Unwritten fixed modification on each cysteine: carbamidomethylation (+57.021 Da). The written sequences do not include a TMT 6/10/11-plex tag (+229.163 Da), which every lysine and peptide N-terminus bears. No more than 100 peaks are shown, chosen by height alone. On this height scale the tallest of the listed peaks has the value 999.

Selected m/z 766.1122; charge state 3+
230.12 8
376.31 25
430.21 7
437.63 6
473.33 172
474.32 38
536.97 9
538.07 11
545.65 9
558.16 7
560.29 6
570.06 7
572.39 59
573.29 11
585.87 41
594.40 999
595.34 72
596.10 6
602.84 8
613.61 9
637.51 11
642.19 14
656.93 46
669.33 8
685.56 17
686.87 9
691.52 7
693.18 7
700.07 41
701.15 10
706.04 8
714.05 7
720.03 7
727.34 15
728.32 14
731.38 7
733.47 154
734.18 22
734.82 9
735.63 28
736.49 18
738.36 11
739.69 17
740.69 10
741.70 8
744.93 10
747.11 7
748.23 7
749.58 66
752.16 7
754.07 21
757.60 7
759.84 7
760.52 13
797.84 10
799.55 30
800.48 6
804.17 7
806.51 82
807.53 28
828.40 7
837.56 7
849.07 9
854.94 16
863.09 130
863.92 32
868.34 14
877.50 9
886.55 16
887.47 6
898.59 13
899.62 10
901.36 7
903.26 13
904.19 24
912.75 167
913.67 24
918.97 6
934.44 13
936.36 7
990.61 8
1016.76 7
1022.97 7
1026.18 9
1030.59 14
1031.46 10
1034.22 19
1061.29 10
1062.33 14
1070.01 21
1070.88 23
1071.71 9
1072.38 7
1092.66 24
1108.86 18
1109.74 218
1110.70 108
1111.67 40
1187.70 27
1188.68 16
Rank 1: AENKGNDPNVNIVPK
How sure: secure
Not ruled out: none
Modified residues: only the fixed ones
Error: -0.3 ppm
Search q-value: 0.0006
Protein match: Protein PRRC2C (PRRC2C, Q9Y520)
Position in protein: 65-79
Precursor neutral mass: 2295.315 Da
Order not shown by the fragments: A1-D7, P8-N9
Assignments: 376.31: y1; 473.33: y2; 474.32: y2 isotope; 572.39: y3; 573.29: y3 isotope; 594.40: b7^2; 700.07: b9^2; 749.58: b10^2; 799.55: y5; 800.48: y5 isotope; 806.51: b11^2; 863.09: b12^2; 912.75: b13^2; 1092.66: y8-17; 1109.74: y8; 1110.70: y8 isotope; 1187.70: b7; 1188.68: b7 isotope

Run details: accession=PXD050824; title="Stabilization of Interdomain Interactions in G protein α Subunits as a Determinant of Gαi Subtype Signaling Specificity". Biological source: Homo sapiens. Digestion of the proteins employed trypsin. Precursors were fragmented using CID; instrument: Orbitrap Fusion. The fragment scans are low resolution (about ±0.5 m/z).